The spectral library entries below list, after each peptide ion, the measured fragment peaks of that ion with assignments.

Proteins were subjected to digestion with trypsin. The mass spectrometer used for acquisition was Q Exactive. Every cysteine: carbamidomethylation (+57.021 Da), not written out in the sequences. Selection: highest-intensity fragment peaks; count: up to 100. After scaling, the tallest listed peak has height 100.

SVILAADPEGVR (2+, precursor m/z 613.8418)
557.300;100.0 [y5]
814.400;61.0 [y8]
300.189;38.2 [b3]
187.106;37.1 [b2]
927.485;29.7 [y9]
743.365;21.3 [y7]
159.112;20.8 [a2]
199.179;17.1 [internal IL-CO]
227.174;14.8 [internal IL]
175.118;12.8 [y1]
286.137;8.4 [internal EGV]
672.325;8.4 [y6]
201.121;8.0
185.164;7.4 [internal VI-CO]
941.565;6.5
812.457;4.9
242.147;4.8
185.127;4.6 [internal LA]
626.395;4.4
215.138;4.1
213.158;2.3 [internal VI]
157.133;2.1 [internal LA-CO]
197.128;1.9
Confidence: 99%